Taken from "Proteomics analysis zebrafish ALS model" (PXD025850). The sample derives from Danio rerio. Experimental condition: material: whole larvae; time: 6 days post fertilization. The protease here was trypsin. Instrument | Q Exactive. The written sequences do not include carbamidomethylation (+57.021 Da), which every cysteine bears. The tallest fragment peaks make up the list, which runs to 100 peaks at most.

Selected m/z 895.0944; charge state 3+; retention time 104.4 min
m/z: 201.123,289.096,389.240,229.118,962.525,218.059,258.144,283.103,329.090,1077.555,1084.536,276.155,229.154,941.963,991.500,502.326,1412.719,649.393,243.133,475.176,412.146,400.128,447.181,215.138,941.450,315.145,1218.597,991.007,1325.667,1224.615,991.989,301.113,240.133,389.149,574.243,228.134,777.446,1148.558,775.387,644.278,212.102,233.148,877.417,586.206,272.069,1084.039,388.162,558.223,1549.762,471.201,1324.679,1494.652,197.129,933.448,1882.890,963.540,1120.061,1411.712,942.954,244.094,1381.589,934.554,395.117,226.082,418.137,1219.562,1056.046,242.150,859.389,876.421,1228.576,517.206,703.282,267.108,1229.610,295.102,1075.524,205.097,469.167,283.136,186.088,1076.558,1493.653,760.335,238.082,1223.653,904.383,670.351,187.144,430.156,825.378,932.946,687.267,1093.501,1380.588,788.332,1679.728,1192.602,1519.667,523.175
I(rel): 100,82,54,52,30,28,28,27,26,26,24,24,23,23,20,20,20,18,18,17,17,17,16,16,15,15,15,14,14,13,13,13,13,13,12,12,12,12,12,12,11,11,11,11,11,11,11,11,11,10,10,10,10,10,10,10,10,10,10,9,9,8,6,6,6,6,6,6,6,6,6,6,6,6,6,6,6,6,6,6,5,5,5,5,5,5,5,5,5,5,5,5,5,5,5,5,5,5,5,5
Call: VECGAWVGFEHSTFNGQQFILEK, firm, 99%
PTMs: only the fixed ones
Formula: C122H175N31O36S
Monoisotopic mass: 2682.2537 Da
Precursor error: +2.9 ppm
Intensity explained: 47%
From protein: Crystallin, beta A1b (cryba1b, Q6DGY4)
Protein positions: 51-73
Observed mass: 2682.261 Da
Ion assignments: a2 at 201.123, b2 at 229.118, y2-H2O at 258.144, y2 at 276.155, internal CGA at 289.096, internal GAW at 315.145, b3 at 389.149, y3 at 389.240, internal ECGA at 418.137, internal GFEH at 471.201, internal CGAW at 475.176, y4 at 502.326, b5 at 517.206, y5 at 649.393, b6 at 703.282, y6 at 777.446, b8 at 859.389, y16-NH3^2 at 932.946, y16-NH3^2 isotope at 933.448, y16^2 at 941.450, y8 at 962.525, y17^2 at 991.007, y17^2 isotope at 991.500, y18-NH3^2 at 1075.524, y9 at 1076.558, y18^2 at 1084.039, y18^2 isotope at 1084.536, y21-NH3^2 at 1219.562, y10 at 1223.653, y11 at 1324.679, y12 at 1411.712